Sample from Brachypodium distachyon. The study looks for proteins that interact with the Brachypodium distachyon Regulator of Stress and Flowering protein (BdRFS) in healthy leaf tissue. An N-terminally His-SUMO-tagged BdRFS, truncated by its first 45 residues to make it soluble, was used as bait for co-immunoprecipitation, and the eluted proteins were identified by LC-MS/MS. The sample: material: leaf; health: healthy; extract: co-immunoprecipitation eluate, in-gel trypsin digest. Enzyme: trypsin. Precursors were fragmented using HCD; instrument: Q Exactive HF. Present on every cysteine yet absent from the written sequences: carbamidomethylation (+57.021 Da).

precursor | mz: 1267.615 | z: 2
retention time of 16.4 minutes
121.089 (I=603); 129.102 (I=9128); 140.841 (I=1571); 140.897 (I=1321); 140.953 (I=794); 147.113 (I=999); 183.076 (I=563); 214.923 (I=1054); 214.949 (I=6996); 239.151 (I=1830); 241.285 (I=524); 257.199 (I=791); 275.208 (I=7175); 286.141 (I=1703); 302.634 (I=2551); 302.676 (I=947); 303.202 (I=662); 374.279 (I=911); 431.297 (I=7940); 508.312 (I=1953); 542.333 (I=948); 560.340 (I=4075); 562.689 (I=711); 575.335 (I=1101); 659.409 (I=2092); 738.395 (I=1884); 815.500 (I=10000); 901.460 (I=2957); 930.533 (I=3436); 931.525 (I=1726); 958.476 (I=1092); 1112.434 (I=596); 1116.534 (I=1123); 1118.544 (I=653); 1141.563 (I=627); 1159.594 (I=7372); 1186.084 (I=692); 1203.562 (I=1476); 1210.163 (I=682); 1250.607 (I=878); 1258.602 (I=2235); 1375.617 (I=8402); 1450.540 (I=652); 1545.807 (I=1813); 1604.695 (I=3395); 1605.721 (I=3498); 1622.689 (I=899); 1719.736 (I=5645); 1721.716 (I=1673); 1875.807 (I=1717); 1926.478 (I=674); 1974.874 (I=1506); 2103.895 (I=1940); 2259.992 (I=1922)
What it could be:
1. VRFTAYYGGTGSDGGDDGVVEGVKK - 99%
Modified residues: none | Elemental formula: C110H168N30O39 | Calculated mass: 2533.2085 Da | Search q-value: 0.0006 | Species: Brachypodium distachyon | Precursor neutral mass: 2533.215 Da
Fragment matches:
129.102	y(1)-H2O
147.113	y(1)
239.151	b(2)-NH3
257.199	y(2)-H2O
275.208	y(2)
286.141	int VEG
374.279	y(3)
431.297	y(4)
542.333	y(5)-H2O
560.340	y(5)
575.335	b(5)
659.409	y(6)
738.395	b(6)
815.500	y(8)
901.460	b(7)
930.533	y(9)
958.476	b(8)
1116.534	b(10)
1141.563	y(12)-H2O
1159.594	y(12)
1258.602	p-H2O²⁺
1375.617	b(13)
1604.695	b(16)
1719.736	b(17)
1875.807	b(19)
1974.874	b(20)
2103.895	b(21)
2259.992	b(23)